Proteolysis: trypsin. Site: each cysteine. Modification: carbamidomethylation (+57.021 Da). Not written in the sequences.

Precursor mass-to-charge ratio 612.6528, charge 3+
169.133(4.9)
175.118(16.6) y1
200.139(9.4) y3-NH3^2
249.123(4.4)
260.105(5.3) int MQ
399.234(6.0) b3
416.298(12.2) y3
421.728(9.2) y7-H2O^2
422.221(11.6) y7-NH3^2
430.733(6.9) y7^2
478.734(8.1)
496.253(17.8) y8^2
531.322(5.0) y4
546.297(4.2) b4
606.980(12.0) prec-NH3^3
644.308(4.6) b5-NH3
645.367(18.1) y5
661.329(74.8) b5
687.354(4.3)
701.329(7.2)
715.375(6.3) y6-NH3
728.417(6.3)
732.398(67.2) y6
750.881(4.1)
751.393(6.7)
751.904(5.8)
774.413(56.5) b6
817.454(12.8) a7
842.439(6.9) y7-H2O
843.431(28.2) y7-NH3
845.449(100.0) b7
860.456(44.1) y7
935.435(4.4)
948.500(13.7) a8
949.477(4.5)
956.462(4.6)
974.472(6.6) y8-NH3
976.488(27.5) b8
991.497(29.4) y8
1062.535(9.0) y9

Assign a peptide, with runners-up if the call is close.
RLEFDLAMQSNDLKR
How sure: 0.99

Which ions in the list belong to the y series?
y1, y3, y4, y5, y6, y7, y8 and y9.